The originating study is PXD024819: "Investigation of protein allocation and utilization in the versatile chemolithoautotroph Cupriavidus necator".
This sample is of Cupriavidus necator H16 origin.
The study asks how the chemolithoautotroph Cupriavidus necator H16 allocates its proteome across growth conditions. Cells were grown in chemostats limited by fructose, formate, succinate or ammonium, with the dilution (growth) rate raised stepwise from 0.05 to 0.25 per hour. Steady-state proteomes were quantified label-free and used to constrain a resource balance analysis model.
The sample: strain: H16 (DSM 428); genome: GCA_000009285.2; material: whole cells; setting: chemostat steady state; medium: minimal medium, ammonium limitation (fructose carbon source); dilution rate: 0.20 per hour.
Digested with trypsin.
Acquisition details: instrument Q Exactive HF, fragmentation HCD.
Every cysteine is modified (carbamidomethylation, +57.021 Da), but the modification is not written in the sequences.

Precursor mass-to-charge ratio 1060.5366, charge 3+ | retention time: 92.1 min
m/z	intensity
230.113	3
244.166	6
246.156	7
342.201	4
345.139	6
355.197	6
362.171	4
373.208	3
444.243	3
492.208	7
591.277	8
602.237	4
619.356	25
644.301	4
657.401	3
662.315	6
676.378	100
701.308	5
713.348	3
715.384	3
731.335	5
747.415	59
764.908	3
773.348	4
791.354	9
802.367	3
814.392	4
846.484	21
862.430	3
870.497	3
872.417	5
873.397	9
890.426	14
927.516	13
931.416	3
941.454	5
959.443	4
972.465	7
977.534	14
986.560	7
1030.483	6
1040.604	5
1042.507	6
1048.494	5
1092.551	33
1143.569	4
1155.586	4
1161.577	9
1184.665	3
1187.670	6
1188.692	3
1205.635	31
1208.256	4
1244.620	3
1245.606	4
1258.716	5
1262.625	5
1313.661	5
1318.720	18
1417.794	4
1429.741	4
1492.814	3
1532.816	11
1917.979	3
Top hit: TQDFVAEVSALTGGN[Deamidated]GVDVILDMVAGPYLAR
Reliability: 0.90
Other contenders: none in contention
Monoisotopic mass: 3178.5856 Da | Mass error: +0.7 ppm | Residues the ladder does not order: T1-Q2, S9-A10, G13-V17, D22-M23, P27-L29, A30-R31
Peak assignments: 676.38 -> y6, 747.42 -> y7, 1092.55 -> y10, 1205.64 -> y11, 619.36 -> y5, 846.48 -> y8, 1318.72 -> y12, 890.43 -> b8, 1532.82 -> y14, 791.35 -> b7, 873.40 -> b8-NH3, 1161.58 -> b11, 591.28 -> b5, 492.21 -> b4, 246.16 -> y2, 1030.48 -> b10-H2O, 662.32 -> b6, 345.14 -> b3, 872.42 -> b8-H2O, 1048.49 -> b10, 1262.63 -> b12, 773.35 -> b7-H2O, 1417.79 -> y13, 1143.57 -> b11-H2O, 342.20 -> internal ILD, 959.44 -> b9-H2O, 1245.61 -> b12-NH3, 644.30 -> b6-H2O, 362.17 -> internal DFV, 1244.62 -> b12-H2O, 373.21 -> internal SALT, 862.43 -> a8, 230.11 -> b2, 1917.98 -> y19